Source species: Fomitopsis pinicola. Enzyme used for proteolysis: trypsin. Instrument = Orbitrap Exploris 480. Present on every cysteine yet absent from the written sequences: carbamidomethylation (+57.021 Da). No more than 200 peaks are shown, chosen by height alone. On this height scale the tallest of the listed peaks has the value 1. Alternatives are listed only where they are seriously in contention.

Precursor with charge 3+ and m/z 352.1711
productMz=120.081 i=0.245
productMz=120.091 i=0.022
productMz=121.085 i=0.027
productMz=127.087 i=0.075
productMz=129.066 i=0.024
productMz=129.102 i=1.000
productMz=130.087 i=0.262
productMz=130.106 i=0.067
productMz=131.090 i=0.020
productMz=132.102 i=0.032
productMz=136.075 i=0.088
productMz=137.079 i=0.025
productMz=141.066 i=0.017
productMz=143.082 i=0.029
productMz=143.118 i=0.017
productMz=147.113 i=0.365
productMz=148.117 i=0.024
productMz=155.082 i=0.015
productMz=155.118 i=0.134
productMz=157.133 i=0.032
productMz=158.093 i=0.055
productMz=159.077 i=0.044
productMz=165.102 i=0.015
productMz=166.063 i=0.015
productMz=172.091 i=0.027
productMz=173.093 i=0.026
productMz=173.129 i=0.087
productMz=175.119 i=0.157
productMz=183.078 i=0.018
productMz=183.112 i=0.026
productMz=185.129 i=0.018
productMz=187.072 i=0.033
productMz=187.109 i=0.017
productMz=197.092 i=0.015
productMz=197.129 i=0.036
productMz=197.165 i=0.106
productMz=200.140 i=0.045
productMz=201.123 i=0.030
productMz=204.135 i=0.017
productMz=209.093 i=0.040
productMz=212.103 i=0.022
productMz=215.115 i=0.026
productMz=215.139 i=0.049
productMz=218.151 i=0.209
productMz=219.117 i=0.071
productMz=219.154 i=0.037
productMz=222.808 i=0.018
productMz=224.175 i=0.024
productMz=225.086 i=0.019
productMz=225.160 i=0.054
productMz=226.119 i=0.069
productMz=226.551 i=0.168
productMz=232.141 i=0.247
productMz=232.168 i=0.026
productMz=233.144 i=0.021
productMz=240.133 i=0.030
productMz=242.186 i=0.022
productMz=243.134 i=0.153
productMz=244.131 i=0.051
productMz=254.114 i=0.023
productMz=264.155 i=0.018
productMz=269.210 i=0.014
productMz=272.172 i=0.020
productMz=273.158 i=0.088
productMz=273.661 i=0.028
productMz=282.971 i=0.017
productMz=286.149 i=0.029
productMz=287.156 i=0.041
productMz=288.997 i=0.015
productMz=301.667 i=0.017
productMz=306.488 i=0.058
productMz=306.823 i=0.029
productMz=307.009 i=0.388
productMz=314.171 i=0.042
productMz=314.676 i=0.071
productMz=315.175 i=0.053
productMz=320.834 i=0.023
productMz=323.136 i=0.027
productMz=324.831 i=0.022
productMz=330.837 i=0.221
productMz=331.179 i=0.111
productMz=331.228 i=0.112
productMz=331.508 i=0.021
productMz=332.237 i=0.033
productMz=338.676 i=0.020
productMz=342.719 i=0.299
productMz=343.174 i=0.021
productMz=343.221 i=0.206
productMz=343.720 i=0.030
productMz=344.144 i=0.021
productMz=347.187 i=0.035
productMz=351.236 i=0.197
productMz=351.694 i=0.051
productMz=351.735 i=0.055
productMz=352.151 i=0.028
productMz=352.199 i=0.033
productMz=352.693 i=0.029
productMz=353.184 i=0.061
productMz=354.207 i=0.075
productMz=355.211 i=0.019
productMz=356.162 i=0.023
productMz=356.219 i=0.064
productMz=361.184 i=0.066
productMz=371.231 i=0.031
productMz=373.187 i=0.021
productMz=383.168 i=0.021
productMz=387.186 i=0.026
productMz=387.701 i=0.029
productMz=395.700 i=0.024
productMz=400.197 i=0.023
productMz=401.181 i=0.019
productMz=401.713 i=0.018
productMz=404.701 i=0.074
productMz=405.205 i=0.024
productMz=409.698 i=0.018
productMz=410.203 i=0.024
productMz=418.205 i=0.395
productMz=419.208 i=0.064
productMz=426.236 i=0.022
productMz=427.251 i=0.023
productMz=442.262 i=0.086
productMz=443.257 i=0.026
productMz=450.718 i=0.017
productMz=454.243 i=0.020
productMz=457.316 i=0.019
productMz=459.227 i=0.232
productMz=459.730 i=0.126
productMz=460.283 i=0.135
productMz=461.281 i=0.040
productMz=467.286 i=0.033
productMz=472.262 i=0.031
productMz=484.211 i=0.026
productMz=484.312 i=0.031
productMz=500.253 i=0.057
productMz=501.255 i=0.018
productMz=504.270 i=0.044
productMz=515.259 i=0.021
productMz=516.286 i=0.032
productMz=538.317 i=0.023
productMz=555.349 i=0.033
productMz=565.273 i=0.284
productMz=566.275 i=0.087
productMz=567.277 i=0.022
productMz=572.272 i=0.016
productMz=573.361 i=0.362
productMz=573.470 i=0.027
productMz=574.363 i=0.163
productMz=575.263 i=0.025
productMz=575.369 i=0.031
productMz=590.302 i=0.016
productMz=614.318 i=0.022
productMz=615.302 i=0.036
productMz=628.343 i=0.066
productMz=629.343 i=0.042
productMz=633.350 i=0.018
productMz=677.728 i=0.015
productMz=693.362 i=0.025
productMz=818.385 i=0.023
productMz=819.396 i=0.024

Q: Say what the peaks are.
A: 175.119 y1+ +R, 232.141 y2+ +G, 361.184 y3+ +E, 418.205 y4+ +G, 565.273 y5+ +F, 693.362 y6+ +K, 347.187 y6++, 404.701 y7++ +D, 158.093 y1-NH3+, 215.115 y2-NH3+, 343.174 y3-H2O+, 172.091 y3-H2O++, 400.197 y4-H2O+, 401.181 y4-NH3+, 338.676 y6-NH3++, 395.700 y7-H2O++, 183.112 b2-CH4SO+, 426.236 b4-CH4SO+, 219.117 a2+, 330.837 p-CH4SO+++, 120.081 imm F, 121.085 imm F M+1, 233.144 y2+ M+1, 405.205 y7++ M+1, 419.208 y4+ M+1, 566.275 y5+ M+1, 567.277 y5+ M+2

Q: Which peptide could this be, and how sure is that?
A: {"M[+15.9949]VDKFGEGR": "almost certain, 99%"}

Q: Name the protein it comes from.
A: Monooxygenase (DAEQUDRAFT_728077, A0A165PIX5, Daedalea quercina), residues 284 to 292; it is shared, with other genes numbering 2.

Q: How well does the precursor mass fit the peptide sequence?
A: Theoretical m/z 352.1711; mass error +0.1 ppm.

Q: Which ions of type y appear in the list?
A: y1, y2, y3, y4, y5, y6 and y7.